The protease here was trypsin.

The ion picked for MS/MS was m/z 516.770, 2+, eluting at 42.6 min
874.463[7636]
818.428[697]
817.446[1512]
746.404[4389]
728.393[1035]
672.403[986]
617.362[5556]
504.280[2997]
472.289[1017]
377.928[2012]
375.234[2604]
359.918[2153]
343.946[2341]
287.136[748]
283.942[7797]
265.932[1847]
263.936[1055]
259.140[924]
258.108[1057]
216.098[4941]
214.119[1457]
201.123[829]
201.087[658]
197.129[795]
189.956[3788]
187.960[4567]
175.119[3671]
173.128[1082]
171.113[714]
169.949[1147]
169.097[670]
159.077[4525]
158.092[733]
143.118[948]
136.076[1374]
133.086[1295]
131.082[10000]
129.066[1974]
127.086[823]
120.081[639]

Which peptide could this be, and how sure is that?
1. SAGAELESLR [very high, 99%]

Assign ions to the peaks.
129.066 is internal-AG, 131.082 is a2, 158.092 is y1-NH3, 159.077 is b2, 173.128 is internal-SL-CO, 175.119 is y1, 201.087 is internal-AE, 201.123 is internal-SL, 216.098 is b3, 258.108 is internal-GAE, 259.140 is a4, 287.136 is b4, 375.234 is y3, 504.280 is y4, 617.362 is y5, 728.393 is y6-H2O, 746.404 is y6, 817.446 is y7, 874.463 is y8

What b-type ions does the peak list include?
b2, b3 and b4.

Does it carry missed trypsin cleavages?
Missed sites: 0.

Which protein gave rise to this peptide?
PCI domain-containing protein (PTSG_10905, F2URC3, Salpingoeca rosetta), residues 568 to 577.